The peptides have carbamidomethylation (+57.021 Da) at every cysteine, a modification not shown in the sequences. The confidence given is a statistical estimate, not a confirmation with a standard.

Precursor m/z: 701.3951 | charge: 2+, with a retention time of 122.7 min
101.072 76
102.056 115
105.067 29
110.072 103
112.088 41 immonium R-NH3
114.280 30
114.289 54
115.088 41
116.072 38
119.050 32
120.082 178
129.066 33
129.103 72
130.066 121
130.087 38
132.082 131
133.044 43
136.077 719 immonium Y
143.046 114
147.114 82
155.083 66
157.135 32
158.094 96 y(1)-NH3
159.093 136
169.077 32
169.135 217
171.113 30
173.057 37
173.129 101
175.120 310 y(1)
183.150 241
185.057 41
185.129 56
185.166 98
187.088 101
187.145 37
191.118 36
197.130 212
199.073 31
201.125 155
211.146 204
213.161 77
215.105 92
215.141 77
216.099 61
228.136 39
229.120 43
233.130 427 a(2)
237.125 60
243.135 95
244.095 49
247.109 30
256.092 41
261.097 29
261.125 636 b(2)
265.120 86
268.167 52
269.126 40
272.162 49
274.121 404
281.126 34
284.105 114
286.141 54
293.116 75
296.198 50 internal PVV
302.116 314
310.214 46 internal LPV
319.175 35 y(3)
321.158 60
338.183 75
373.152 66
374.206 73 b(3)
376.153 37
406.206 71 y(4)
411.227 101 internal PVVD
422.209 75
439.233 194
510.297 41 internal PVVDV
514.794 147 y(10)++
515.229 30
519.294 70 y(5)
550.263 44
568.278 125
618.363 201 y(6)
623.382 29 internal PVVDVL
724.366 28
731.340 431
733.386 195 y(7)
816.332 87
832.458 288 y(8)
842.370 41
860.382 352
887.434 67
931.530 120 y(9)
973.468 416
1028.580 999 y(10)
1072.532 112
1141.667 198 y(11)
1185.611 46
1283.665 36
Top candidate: YPLPVVDVLSGSR
Certainty: 99%
Could also be: n/a
Modified residues: none; Calculated mass: 1400.7664 Da; Explained intensity: 40%; Bonds covered: 10 of 12; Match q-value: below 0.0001; Measured neutral mass: 1400.776 Da; Residues the ladder does not order: Y1-P2, G11-S12
Probable co-eluting peptide: DWASQGNGPLVLEYETYR/3 at m/z 700.00, with b(2) 302.116, y(2) 338.183, b(3) 373.152, y(3) 439.233, y(4) 568.278, y(5) 731.340, b(8) 816.332, y(6) 860.382, y(7) 973.468, y(8) 1072.532

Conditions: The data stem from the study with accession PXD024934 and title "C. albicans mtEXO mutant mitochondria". Taxon: Candida albicans. Sample conditions: material: isolated mitochondria; extract: FASP trypsin digest. Digest: trypsin. Instrument: LTQ Orbitrap Elite; fragmentation: HCD.